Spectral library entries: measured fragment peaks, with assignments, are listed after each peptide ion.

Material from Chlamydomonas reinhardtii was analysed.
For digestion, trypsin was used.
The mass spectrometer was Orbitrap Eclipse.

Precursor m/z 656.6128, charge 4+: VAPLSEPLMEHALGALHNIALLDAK
171.113 6 b2
181.513 5
183.149 13
200.139 2 y2-H2O
201.123 1 y2-NH3
211.144 7
217.082 2
218.150 12 y2
268.165 1 b3
298.176 2 int. PLS
399.224 1
409.208 1
427.219 4 int. PLSE
446.261 1 y4
497.787 2 y9++
498.289 2 y9++ M+1
517.753 1
532.945 3
553.271 1
559.345 1 y5
570.960 4
608.654 2
609.583 1
609.834 2
610.084 3
610.332 3
614.086 55 y23++++
614.337 100 y23++++ M+1
614.587 81 y23++++ M+2
630.382 4 y6
631.846 3 y24++++
632.096 3 y24++++ M+1
632.667 2
670.699 2
674.343 1
674.901 2 y13++
676.375 8 y19+++
679.323 1 int. PLMEHA
710.419 2 y14++
710.922 2 y14++ M+1
713.386 3
719.388 1 y20+++
730.385 1
743.466 2 y7
746.065 2
746.399 6
748.400 10 y21+++
778.949 1 y15++
779.451 1 y15++ M+1
786.095 2 y22+++
786.428 5 y22+++ M+1
792.408 1
812.777 1
818.445 12 y23+++
842.458 1
843.470 2 y16++
857.508 2 y8
905.487 1
905.988 2
908.990 2 y17++
994.567 2 y9
1013.524 2
1014.057 4 y19++
1014.559 7 y19++ M+1
1118.589 1
1122.095 2 y21++
1235.708 2 y12
Probability correct: 99%

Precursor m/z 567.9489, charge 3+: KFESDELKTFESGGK
159.092 3
181.510 4
181.515 5
186.124 2 y2-H2O
187.144 3
204.134 6 y2
221.128 5 int. TF-CO
231.149 7
242.186 6 int. LK
245.077 2 int. DE
249.123 11 int. TF
258.160 2 b2-H2O
259.144 4 b2-NH3
261.156 9 y3
276.171 5 b2
277.118 7 int. FE
314.099 2 int. ESD-H2O
332.109 5 int. ESD
348.188 27 y4
363.177 4 y7++
364.150 2 int. FES
366.678 2
371.696 2
375.178 2
387.203 2 b3-H2O
388.186 2 b3-NH3
405.213 3 b3
427.224 14 y8++
443.141 2
445.192 2 int. SDEL
459.219 4 y5-H2O
461.151 5 int. ESDE
474.761 3 y9-H2O++
477.230 15 y5
479.177 2 int. FESD
483.766 24 y9++
506.260 2 int. KTFE
508.756 3
510.279 2
510.613 2
530.769 3 b9-H2O++
539.282 6 y10-H2O++
539.777 4 b9++
547.290 2
547.624 3
548.288 13 y10++
553.292 3
556.271 6
561.627 2
561.658 2
561.946 18 precursor-H2O+++
561.991 3
562.275 92 precursor-NH3+++
574.236 3
589.261 3 b5-H2O
590.245 4 b5-NH3
606.303 2
607.272 15 b5
608.220 3
615.333 3
624.298 28 y6
640.311 3 y12-H2O++
649.317 18 y12++
664.337 2
668.826 2 b11-H2O++
671.875 3
677.830 4 b11++
704.833 14 y13-H2O++
707.336 7 y7-H2O
708.319 3 y7-NH3
713.838 34 y13++
718.304 4 b6-H2O
719.288 6 b6-NH3
721.303 2
725.346 75 y7
732.349 3
732.388 3
736.314 23 b6
742.384 4
744.833 5
765.416 3
769.361 2 b14-H2O++
778.367 11 b14++
787.372 100 y14++
792.363 2
821.402 6 a7
831.387 5 b7-H2O
832.373 3 b7-NH3
849.398 28 b7
851.419 2 precursor++
853.440 24 y8
866.425 3
950.446 4
960.461 3 b8-NH3
966.525 7 y9
977.493 6 b8
1095.568 3 y10
1226.555 3
1279.613 2 y12-H2O
1297.625 8 y12
Probability correct: 99%